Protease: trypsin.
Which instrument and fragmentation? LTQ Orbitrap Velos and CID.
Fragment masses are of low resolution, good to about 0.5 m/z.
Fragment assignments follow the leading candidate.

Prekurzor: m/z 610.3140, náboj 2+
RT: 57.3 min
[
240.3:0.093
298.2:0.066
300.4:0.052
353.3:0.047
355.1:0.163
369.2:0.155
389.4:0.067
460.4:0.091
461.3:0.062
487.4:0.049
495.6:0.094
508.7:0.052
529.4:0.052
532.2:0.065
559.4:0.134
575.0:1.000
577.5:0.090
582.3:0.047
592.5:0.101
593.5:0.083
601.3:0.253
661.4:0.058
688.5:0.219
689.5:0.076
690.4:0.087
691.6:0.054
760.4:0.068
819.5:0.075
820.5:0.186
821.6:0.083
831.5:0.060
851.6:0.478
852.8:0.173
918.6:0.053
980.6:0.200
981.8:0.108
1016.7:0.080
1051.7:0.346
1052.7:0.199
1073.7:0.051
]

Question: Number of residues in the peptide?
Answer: Residue count: 11.

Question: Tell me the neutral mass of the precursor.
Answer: The expression (m/z − 1.00728) × 2 evaluates to 1218.613 Da.

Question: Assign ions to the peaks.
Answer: 389.4 -> y3 | 460.4 -> y4 | 559.4 -> y5 | 688.5 -> y6 | 851.6 -> y7 | 980.6 -> y8 | 1051.7 -> y9 | 575.0 -> y10^2 | 240.3 -> b3 | 369.2 -> b4 | 532.2 -> b5 | 661.4 -> b6 | 760.4 -> b7 | 831.5 -> b8 | 1073.7 -> b10 | 601.3 -> precursor-18^2 | 689.5 -> y6+i | 852.8 -> y7+i | 981.8 -> y8+i | 1052.7 -> y9+i

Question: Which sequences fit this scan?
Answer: APAEYEVALEK (99%)

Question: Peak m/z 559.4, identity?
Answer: The peak at m/z 559.4 is the ion y5, which here means the last 5 residues (VALEK), charge 1+.

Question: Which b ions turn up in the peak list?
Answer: b3, b4, b5, b6, b7, b8 and b10.

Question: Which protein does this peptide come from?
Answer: Glycine--tRNA ligase beta subunit (glyS, Q1D7R9), residues 200 to 210.

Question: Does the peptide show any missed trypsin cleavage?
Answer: There are none.